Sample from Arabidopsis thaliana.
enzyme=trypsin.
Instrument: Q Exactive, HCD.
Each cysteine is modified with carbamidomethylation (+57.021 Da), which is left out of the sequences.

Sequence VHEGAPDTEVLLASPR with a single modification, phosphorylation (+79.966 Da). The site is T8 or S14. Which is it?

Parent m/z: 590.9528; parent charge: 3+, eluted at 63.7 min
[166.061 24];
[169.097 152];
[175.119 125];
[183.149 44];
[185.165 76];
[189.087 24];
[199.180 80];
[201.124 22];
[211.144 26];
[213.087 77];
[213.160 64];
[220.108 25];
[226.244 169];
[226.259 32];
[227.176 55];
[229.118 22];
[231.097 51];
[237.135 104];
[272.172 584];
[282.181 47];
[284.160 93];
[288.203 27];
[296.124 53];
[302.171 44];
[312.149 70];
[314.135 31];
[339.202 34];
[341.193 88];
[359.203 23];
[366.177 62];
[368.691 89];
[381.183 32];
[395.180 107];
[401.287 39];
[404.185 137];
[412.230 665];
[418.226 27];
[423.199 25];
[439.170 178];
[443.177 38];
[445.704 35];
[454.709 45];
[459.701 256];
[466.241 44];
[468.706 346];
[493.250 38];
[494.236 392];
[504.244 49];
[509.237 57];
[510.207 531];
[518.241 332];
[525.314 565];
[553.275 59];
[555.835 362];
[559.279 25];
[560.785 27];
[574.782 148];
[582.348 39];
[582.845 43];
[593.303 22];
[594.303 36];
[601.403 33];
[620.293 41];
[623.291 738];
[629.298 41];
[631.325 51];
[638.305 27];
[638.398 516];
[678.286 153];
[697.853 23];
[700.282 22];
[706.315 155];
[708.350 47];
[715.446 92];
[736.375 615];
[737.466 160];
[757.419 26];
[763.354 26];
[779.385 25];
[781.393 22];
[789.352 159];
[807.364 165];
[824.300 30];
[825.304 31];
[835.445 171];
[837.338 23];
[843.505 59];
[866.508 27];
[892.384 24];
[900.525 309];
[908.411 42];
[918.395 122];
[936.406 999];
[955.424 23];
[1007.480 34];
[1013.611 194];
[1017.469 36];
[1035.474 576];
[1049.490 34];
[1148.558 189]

It is S14, and not T8, that fits y5 at 623.291, y6 at 736.375 and b9 at 936.406. site: S14 | peptide: VHEGAPDTEVLLAS[+79.9663]PR.

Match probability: 0.99
Assignments: y1 at 175.119 | int(VL-CO) at 185.165 | int(LL-CO) at 199.180 | int(EV-CO) at 201.124 | int(PD) at 213.087 | int(VL) at 213.160 | int(LL) at 227.176 | int(EV) at 229.118 | int(TE) at 231.097 | b2 at 237.135 | y2 at 272.172 | int(PDT-H2O) at 296.124 | y5++ at 312.149 | int(PDT) at 314.135 | y3-H3PO4 at 341.193 | b3 at 366.177 | y6++ at 368.691 | b8-H2O++ at 395.180 | b8++ at 404.185 | y4-H3PO4 at 412.230 | y7++ at 418.226 | b4 at 423.199 | y3 at 439.170 | int(PDTE) at 443.177 | b9-H2O++ at 459.701 | a5 at 466.241 | b9++ at 468.706 | b5 at 494.236 | b10-H2O++ at 509.237 | y4 at 510.207 | b10++ at 518.241 | y5-H3PO4 at 525.314 | b11++ at 574.782 | y5 at 623.291 | b12++ at 631.325 | y6-H3PO4 at 638.398 | b7 at 706.315 | y6 at 736.375 | y7-H3PO4 at 737.466 | b8-H2O at 789.352 | b8 at 807.364 | y7 at 835.445 | y8-H3PO4 at 866.508 | a9 at 908.411 | b9-H2O at 918.395 | b9 at 936.406 | a10 at 1007.480 | b10-H2O at 1017.469 | b10 at 1035.474 | b11 at 1148.558
Apparently also in the isolation window: APLGQNTVLLR/2 at m/z 591.35, with b2 at 169.097 | b3 at 282.181 | y2 at 288.203 | b4 at 339.202 | y3 at 401.287 | y5 at 601.403 | y6 at 715.446 | y7 at 843.505 | y8 at 900.525 | y9 at 1013.611